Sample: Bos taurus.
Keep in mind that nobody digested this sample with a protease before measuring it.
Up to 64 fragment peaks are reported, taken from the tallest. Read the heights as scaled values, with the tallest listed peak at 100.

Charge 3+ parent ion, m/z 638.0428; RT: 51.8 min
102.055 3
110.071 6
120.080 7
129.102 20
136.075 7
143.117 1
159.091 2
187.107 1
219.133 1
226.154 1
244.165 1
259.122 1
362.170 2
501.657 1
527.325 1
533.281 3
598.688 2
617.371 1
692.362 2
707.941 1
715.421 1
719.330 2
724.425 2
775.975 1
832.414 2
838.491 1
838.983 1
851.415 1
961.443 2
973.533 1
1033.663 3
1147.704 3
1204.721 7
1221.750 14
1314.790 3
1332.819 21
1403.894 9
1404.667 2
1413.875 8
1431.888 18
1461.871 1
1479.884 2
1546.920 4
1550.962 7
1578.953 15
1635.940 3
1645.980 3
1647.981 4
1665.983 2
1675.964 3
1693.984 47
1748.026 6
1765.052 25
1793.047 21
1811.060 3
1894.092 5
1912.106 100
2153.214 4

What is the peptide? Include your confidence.
RNPRILLAVNGKVFDVT
P(correct): 0.99

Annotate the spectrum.
m/z 102.06: y1-H2O
m/z 120.08: imm. F
m/z 219.13: y2
m/z 362.17: internal VFD
m/z 838.49: b15-H2O 2+
m/z 838.98: b15-NH3 2+
m/z 1033.66: b9
m/z 1147.70: b10
m/z 1204.72: b11
m/z 1332.82: b12
m/z 1403.89: a13
m/z 1413.88: b13-H2O
m/z 1431.89: b13
m/z 1550.96: a14
m/z 1578.95: b14
m/z 1665.98: a15
m/z 1675.96: b15-H2O
m/z 1693.98: b15
m/z 1765.05: a16
m/z 1793.05: b16
m/z 1912.11: parent